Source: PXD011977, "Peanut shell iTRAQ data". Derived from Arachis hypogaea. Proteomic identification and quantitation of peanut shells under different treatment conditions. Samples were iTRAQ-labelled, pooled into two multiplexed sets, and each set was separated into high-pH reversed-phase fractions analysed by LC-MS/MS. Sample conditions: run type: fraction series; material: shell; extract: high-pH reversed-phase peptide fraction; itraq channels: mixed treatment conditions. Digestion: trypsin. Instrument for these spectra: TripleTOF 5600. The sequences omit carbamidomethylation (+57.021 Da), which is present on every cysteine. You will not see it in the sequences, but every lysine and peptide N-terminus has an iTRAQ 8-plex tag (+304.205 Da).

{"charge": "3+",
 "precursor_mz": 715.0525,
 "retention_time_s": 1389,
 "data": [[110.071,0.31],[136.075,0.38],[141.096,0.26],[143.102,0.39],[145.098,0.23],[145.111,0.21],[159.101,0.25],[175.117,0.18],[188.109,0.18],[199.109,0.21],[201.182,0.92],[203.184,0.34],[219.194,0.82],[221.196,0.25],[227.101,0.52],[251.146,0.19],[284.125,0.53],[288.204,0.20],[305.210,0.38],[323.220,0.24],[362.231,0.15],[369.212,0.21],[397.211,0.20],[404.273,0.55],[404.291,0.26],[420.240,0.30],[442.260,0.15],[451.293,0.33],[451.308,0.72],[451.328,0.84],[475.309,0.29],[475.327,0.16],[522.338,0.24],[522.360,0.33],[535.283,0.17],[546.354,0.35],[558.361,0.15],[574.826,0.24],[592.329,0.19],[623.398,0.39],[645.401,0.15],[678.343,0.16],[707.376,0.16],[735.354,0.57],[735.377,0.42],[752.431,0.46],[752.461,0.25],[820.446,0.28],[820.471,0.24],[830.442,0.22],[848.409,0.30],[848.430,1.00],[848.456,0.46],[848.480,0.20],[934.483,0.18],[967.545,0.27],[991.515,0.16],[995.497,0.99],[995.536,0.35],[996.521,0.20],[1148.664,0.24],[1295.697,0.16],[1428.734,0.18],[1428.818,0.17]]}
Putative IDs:
  DNSGGLFPEGIETAK: 0.99
Calculated monoisotopic mass: 2142.1418 Da | Mass error: -2.9 ppm | Intensity explained: 33% | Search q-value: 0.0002 | Observed mass: 2142.136 Da | Residues the ladder does not order: N2-G4, P8-I11
Marked peaks: PEG internal = 284.125, intact tag = 305.210, b1 = 420.240, y1 = 451.308, y2 = 522.360, y8^2+ = 574.826, y3 = 623.398, b4 = 678.343, b5 = 735.354, y4 = 752.431, a6 = 820.446, b6-H2O = 830.442, b6 = 848.430, b7 = 995.497, y8 = 1148.664, y9 = 1295.697